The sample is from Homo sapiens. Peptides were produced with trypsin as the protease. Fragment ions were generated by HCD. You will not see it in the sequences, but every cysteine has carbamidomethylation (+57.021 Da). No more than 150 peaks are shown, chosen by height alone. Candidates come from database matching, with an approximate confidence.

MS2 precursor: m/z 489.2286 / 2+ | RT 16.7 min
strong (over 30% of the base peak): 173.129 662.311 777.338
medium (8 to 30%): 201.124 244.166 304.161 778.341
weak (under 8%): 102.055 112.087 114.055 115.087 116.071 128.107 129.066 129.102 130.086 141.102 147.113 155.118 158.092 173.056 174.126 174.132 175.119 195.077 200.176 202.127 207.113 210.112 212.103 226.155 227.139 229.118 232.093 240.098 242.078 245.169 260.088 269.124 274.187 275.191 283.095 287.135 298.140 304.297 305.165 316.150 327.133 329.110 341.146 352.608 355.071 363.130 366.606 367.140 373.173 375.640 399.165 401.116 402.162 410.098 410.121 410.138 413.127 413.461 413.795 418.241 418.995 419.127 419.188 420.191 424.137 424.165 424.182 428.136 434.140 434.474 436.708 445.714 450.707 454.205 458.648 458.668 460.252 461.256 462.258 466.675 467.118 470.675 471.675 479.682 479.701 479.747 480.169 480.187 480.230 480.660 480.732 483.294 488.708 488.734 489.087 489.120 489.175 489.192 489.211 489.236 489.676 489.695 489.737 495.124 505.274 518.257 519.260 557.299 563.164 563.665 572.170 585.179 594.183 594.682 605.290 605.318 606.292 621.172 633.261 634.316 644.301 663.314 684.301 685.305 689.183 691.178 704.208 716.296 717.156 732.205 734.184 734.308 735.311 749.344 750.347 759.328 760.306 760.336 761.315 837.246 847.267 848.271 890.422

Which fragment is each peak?
* 175.119 = y1
* 304.161 = y2
* 419.188 = y3
* 518.257 = y4
* 605.290 = y5
* 662.311 = y6
* 777.338 = y7
* 890.422 = y8
* 445.714 = y8^2+
* 201.124 = b2
* 316.150 = b3
* 373.173 = b4
* 158.092 = y1-NH3
* 287.135 = y2-NH3
* 402.162 = y3-NH3
* 644.301 = y6-H2O
* 759.328 = y7-H2O
* 760.306 = y7-NH3
* 436.708 = y8-H2O^2+
* 298.140 = b3-H2O
* 173.129 = a2
* 480.230 = parent-H2O^2+
* 173.056 = internal DG
* 229.118 = internal LD
* 242.078 = internal DGS-H2O
* 260.088 = internal DGS
* 102.055 = imm(E)
* 112.087 = imm(R-NH3)
* 174.132 = a2 13C
* 202.127 = b2 13C
* 305.165 = y2 13C
* 420.191 = y3 13C
* 480.732 = parent-H2O^2+ 13C
* 519.260 = y4 13C
* 606.292 = y5 13C
* 663.314 = y6 13C
* 760.336 = y7-H2O 13C
* 761.315 = y7-NH3 13C
* 778.341 = y7 13C

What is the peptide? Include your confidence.
SLDGSVDER - 0.99

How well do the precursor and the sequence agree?
Calculation gives m/z 489.2304, hence an error of -3.6 ppm.

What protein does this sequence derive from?
Speriolin-like protein (SPATC1L, Q9H0A9), residues 237 to 245.